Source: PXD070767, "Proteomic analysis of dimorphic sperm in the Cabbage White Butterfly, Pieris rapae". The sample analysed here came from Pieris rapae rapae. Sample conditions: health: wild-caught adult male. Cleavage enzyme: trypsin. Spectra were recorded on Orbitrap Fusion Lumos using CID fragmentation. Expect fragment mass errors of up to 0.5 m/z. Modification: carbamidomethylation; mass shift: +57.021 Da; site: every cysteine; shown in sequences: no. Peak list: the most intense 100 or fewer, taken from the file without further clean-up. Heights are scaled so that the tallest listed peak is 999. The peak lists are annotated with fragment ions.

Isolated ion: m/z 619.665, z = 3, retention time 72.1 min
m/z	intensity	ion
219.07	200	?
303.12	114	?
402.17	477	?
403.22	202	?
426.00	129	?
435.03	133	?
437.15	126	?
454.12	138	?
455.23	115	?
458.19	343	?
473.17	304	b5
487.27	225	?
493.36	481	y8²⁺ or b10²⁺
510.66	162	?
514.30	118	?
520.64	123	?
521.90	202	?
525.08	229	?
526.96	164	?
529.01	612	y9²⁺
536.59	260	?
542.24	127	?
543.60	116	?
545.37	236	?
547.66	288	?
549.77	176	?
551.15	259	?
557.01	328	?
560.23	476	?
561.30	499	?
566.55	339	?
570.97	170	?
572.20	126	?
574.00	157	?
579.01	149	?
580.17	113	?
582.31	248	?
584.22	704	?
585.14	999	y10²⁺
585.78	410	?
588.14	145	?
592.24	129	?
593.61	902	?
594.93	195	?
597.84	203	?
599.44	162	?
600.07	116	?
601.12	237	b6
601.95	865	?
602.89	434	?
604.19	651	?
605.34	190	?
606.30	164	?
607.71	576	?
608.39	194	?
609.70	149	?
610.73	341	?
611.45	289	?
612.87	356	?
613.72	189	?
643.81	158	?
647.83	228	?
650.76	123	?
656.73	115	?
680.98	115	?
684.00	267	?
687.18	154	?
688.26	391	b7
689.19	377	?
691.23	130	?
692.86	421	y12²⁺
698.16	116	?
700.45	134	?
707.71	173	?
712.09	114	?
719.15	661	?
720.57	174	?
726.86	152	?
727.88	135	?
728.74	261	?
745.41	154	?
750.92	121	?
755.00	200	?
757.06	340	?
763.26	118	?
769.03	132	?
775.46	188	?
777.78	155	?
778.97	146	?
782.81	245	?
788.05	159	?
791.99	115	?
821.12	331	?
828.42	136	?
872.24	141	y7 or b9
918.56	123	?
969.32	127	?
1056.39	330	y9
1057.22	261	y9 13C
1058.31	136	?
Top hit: GAQDTKSLAIQHFEAIK, 45%
Observed mass: 1855.973 Da